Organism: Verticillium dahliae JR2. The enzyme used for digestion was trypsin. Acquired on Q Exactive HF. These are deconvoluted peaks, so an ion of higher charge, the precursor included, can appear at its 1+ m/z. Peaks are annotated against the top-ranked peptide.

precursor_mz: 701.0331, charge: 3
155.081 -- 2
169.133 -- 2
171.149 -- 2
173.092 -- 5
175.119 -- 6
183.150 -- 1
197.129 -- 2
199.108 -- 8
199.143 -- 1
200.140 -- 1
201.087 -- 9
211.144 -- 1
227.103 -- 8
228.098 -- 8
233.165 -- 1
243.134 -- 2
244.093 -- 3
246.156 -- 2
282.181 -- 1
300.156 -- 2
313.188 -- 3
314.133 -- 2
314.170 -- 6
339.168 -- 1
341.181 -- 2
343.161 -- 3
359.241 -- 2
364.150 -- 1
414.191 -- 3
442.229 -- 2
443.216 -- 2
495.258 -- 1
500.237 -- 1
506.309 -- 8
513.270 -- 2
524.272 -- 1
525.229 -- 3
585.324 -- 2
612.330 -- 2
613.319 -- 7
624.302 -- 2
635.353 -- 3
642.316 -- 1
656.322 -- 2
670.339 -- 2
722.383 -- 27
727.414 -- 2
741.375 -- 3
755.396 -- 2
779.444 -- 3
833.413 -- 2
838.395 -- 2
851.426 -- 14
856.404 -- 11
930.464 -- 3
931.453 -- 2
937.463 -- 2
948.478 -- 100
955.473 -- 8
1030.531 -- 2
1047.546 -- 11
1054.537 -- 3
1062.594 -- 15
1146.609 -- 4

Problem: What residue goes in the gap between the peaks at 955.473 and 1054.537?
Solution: The peaks are 99.064 apart, matching valine (V) with residue mass 99.068.

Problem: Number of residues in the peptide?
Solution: 20 residues.

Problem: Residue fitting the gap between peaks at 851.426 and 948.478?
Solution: The gap comes to 97.052. The residue that fits is proline (P), residue mass 97.053.

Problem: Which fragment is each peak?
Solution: 948.478 = y8 | 722.383 = y6 | 851.426 = y7 | 1047.546 = y9 | 856.404 = b9 | 201.087 = b2 | 227.103 = internal-PE | 199.108 = internal-PE-28 | 955.473 = b10 | 506.309 = y4 | 613.319 = b6 | 314.170 = b3 | 175.119 = y1 | 173.092 = a2 | 1146.609 = y10 | 741.375 = b8 | 635.353 = y5 | 930.464 = y8-18 | 343.161 = internal-GADV | 1054.537 = b11 | 244.093 = internal-GAD | 1030.531 = y9-17 | 243.134 = internal-EL | 833.413 = y7-18 | 443.216 = b4 | 359.241 = y3 | 838.395 = b9-18 | 937.463 = b10-18 | 246.156 = y2 | 197.129 = internal-VP | 931.453 = y8-17 | 670.339 = b7 | 300.156 = internal-LEG | 585.324 = a6 | 314.133 = internal-PES | 169.133 = internal-VP-28 | 171.149 = internal-VV-28 | 500.237 = b5 | 524.272 = y9^2+ | 364.150 = internal-SEF | 199.143 = internal-VV

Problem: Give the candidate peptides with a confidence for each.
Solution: AELEGLGADVVVPESEFLAR
How sure: very high

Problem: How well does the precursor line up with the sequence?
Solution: The theoretical m/z is 701.0319, which gives an error of +1.7 ppm.

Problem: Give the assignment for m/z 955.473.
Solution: At m/z 955.473 the ion is b10, which denotes the first 10 residues (AELEGLGADV), charge 1+.

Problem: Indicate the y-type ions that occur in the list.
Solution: y1, y2, y3, y4, y5, y6, y7, y8, y9 and y10.